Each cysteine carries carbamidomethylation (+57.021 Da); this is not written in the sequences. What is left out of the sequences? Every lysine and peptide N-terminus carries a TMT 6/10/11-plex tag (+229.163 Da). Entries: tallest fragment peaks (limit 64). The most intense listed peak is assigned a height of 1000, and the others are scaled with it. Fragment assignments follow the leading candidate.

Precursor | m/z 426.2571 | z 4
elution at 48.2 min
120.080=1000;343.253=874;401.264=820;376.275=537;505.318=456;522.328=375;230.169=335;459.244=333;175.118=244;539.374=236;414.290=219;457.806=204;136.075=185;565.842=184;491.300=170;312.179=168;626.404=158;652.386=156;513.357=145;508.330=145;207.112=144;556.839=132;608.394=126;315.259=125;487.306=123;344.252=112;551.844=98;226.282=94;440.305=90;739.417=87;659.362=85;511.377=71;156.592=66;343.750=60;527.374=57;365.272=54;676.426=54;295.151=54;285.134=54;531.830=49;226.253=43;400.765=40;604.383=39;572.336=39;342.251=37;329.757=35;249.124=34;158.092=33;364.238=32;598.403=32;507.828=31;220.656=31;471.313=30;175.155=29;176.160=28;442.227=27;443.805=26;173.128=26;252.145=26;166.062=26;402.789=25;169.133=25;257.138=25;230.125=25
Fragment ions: 175.118 -> y1 +R | 312.179 -> y2 +H | 156.592 -> y2²⁺ | 459.244 -> y3 +F | 230.125 -> y3²⁺ | 572.336 -> y4 +L | 659.362 -> y5 +S | 343.750 -> b2²⁺ +VK | 401.264 -> b3²⁺ +D | 457.806 -> b4²⁺ +L | 522.328 -> b5²⁺ +E | 565.842 -> b6²⁺ +S | 158.092 -> y1-NH3 | 295.151 -> y2-NH3 | 556.839 -> b6-H2O²⁺ | 257.138 -> FH-CO internal | 285.134 -> FH internal | 120.080 -> imm. F | 230.169 -> whole tag
Shortlist:
1. VKDLESLFHR | 99%
PTMs: only the fixed ones
Calculated monoisotopic mass: 1700.9979 Da
Matched intensity: 45%
Backbone bonds with an ion: 8 of 9
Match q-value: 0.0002
Precursor neutral mass: 1700.999 Da

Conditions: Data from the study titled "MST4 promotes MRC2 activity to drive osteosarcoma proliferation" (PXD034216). The origin of the sample is Homo sapiens. The enzyme used for digestion was trypsin. Precursors were fragmented using HCD; instrument: Orbitrap Fusion.